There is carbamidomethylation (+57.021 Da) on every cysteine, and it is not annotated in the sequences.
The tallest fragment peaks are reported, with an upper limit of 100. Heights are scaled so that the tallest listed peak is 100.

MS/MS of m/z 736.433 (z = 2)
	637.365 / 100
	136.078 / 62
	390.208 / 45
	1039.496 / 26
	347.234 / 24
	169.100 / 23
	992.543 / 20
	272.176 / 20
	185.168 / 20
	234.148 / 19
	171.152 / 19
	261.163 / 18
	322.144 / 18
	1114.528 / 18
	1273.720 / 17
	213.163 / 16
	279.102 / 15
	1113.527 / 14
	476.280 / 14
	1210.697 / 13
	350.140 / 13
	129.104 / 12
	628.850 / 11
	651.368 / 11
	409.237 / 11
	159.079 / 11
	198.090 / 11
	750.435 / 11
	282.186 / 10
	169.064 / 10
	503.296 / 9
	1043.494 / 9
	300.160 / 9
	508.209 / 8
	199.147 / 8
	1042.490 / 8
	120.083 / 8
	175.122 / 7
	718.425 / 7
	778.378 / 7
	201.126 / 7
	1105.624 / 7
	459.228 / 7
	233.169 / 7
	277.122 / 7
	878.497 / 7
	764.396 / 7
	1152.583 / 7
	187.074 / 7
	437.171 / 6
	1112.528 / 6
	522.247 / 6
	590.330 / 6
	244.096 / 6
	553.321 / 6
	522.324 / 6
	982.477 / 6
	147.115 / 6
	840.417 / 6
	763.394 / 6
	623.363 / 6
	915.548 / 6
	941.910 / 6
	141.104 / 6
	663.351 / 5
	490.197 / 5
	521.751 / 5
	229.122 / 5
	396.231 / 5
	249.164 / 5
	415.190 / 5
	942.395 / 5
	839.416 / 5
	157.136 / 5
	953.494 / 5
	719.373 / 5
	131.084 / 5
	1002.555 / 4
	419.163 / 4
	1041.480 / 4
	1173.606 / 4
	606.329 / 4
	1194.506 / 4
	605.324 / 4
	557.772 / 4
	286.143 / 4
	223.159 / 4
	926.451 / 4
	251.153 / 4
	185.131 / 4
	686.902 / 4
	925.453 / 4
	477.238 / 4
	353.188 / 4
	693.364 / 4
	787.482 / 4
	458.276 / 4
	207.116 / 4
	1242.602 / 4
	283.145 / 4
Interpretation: VVPAINQVELHPR (99%)
Modifications: none
Formula: C66H110N20O18
Monoisotopic mass: 1470.8307 Da
Cleavages seen: 11 of 12
Measured neutral mass: 1470.851 Da
Fragment assignments: a2 (171.152) | y1 (175.122) | b2 (199.147) | y2 (272.176) | PAI internal (282.186) | PAIN internal (396.231) | y3 (409.237) | y4 (522.324) | y9(2+) (553.321) | PAINQV internal (623.363) | y11-NH3(2+) (628.850) | y11(2+) (637.365) | y5 (651.368) | y12(2+) (686.902) | y6 (750.435) | y7 (878.497) | y8 (992.543) | y9 (1105.624) | y11 (1273.720)
Looks chimeric with: SAYIGGFDSTSNVR [z=2] - b2 (159.079) | b3 (322.144) | y6 (663.351) | y7 (778.378) | y8 (925.453) | y9 (982.477) | y10 (1039.496) | y11 (1152.583)

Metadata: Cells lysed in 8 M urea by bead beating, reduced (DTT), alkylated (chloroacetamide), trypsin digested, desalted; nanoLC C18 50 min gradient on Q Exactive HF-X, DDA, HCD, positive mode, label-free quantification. Digestion protease: trypsin. Mass spectrometer Q Exactive HF-X, fragmentation HCD.